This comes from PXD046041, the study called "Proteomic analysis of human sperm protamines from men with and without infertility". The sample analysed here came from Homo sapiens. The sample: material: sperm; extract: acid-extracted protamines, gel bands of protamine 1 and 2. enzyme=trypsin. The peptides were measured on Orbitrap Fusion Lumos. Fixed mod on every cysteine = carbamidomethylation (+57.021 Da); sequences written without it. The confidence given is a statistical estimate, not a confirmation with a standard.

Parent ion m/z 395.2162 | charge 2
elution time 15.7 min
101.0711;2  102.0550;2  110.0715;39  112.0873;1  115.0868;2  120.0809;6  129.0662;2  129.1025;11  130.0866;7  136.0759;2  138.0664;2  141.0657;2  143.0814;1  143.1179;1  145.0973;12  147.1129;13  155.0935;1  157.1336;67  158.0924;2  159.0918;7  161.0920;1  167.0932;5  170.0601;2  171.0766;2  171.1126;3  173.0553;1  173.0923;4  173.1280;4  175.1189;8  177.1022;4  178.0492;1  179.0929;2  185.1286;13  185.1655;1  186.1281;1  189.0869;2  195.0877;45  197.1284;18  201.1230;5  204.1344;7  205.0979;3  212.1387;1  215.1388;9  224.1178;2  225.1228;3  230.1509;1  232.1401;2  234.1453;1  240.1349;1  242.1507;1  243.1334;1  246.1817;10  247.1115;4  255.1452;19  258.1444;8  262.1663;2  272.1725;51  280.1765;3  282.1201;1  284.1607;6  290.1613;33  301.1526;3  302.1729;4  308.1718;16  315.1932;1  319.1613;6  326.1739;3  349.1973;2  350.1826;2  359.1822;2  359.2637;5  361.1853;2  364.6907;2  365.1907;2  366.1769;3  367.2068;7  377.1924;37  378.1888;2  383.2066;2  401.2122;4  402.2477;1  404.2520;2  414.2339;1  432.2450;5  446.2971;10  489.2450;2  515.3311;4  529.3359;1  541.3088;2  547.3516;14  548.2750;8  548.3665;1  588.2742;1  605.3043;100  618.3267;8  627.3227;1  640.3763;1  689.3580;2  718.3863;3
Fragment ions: 175.1189 (y(1)+ +R) | 272.1725 (y(2)+ +P) | 401.2122 (y(3)+ +E) | 548.2750 (y(4)+ +F) | 605.3043 (y(5)+ +G) | 718.3863 (y(6)+ +L) | 185.1286 (b(2)+ +AL) | 242.1507 (b(3)+ +G) | 158.0924 (y(1)-NH3+) | 255.1452 (y(2)-NH3+) | 383.2066 (y(3)-H2O+) | 588.2742 (y(5)-NH3+) | 157.1336 (a(2)+) | 102.0550 (imm. E) | 112.0873 (imm. R-NH3) | 120.0809 (imm. F)
Proposed peptides:
  ALGFEPR - almost certain
Modified residues: none
Chemical formula: C36H56N10O10
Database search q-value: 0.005
Protein match: Centrin-1 (CETN1, Q12798)
Residues: 59-65
Protein's organism: Homo sapiens
Order taken from the database: none